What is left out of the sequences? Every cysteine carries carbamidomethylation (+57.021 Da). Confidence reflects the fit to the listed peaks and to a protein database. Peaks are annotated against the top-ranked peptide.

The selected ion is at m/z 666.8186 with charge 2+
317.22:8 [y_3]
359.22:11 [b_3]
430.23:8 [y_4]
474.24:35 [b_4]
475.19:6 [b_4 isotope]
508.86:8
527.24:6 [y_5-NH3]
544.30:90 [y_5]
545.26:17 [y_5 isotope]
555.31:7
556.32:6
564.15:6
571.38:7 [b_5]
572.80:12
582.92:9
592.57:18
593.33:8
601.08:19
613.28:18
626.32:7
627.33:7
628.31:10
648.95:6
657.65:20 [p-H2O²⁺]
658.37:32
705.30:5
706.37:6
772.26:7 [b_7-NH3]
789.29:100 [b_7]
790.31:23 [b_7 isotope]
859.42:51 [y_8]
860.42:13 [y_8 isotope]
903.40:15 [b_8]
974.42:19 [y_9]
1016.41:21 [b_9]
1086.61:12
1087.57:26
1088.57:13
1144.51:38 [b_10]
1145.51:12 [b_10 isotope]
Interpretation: VMQDPSMNLQGL (confident)
Mass error: +1.0 ppm; Share of listed intensity explained: 68%; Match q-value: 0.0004; Protein: Lysosomal protective protein (CTSA, P10619); Neutral mass: 1331.623 Da; Stretches of unproven order: V1-Q3, S6-M7, G11-L12

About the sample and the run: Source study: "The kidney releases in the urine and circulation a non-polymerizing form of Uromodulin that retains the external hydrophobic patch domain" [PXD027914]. Origin (species): Homo sapiens. The sample: method: Orbitrap Fusion Lumos, chymotrypsin digest, CID. Digest: chymotrypsin. Fragmentation: CID. Fragment masses are of low resolution, good to about 0.5 m/z.